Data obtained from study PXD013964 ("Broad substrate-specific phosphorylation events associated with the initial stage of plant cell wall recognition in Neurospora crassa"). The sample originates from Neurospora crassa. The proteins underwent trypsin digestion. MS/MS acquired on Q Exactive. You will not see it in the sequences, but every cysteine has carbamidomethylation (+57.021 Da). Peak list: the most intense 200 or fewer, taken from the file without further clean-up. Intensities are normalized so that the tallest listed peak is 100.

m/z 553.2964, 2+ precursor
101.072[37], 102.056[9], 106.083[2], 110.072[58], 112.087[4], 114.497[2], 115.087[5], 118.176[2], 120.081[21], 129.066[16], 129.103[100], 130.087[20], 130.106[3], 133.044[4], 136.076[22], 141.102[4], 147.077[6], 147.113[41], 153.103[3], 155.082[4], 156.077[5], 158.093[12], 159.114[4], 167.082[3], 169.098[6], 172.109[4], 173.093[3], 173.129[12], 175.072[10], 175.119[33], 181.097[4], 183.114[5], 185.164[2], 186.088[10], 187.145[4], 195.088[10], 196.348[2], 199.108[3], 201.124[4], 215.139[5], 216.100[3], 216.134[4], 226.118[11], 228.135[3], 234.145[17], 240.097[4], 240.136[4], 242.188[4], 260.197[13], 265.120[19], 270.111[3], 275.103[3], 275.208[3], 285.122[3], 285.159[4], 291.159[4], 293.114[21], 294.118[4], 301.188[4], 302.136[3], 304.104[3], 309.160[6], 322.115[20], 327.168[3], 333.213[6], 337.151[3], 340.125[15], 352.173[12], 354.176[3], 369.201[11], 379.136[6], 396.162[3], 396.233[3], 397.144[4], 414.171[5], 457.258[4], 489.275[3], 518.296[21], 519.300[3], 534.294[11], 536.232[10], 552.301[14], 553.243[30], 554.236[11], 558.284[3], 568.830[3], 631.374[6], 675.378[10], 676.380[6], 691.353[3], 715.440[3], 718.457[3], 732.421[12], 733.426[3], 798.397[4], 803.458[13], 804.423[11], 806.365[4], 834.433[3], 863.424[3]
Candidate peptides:
- SSQATLGQVSK (secure)
Modifications: none
Formula: C45H80N14O18
Theoretical neutral mass: 1104.5775 Da
Mass error: +0.7 ppm
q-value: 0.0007
Protein's organism: Neurospora crassa
Measured neutral mass: 1104.578 Da
Order not shown by the fragments: G7-Q8
Identified fragments: Imm-Q at 101.072; y1-H2O at 129.103; y1-NH3 at 130.087; y1-H2O isotope at 130.106; a2 at 147.077; y1 at 147.113; b2 at 175.072; y2-H2O at 216.134; y2 at 234.145; b3-H2O at 285.122; y3 at 333.213; y9-H2O 2+ at 457.258; y5 at 518.296; y5 isotope at 519.300; y6 at 631.374; y7 at 732.421; y7 isotope at 733.426; y8 at 803.458